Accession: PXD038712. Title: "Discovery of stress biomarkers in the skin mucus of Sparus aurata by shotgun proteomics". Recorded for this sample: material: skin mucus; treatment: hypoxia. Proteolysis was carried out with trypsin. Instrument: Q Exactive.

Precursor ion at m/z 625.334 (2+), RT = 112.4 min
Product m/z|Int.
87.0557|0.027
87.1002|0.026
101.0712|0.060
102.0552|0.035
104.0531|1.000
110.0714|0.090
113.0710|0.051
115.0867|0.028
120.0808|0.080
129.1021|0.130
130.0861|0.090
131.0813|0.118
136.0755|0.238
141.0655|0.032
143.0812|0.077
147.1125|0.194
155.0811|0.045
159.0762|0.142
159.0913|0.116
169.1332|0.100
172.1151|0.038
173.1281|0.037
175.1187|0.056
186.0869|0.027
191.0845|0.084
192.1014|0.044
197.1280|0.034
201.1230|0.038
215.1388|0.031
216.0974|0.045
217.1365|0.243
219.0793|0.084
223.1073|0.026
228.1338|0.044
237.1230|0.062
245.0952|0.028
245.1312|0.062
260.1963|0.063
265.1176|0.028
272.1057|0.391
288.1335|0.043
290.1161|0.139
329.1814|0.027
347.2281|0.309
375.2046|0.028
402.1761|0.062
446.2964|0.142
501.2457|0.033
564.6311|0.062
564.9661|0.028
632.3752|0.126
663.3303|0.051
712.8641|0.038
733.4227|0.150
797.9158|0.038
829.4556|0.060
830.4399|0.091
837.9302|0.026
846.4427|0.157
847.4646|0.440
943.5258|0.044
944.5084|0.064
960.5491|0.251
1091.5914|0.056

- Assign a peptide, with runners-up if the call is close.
  ASMLNTWVSLK
Confidence in the match: 99%

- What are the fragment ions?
  immonium N (87.0557), immonium M (104.0531), y1-H2O (129.1021), y1-NH3 (130.0861), a2 (131.0813), b2-H2O (141.0655), y1 (147.1125), b2 (159.0762), immonium W (159.0913), int(SL-CO) (173.1281), int(SM-CO) (191.0845), int(SL) (201.1230), int(NT) (216.0974), int(ML-CO) (217.1365), int(SM) (219.0793), int(LN) (228.1338), int(ML) (245.1312), y2 (260.1963), b3-H2O (272.1057), int(TW) (288.1335), b3 (290.1161), int(LNT) (329.1814), y3 (347.2281), int(NTW) (402.1761), y4 (446.2964), int(NTWV) (501.2457), y5 (632.3752), y6 (733.4227), y7-H2O (829.4556), y7-NH3 (830.4399), y7 (847.4646), y8-NH3 (943.5258), y8 (960.5491), y9 (1091.5914)

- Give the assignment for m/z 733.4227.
  m/z: 733.4227 | Ion: y6 | Description: the last 6 residues (TWVSLK), charge 1+

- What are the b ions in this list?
  b2 and b3.

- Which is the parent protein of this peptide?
  PurE domain-containing protein (PAICS, A0A671TYT7), residues 1018 to 1028.

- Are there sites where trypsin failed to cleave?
  No site was missed.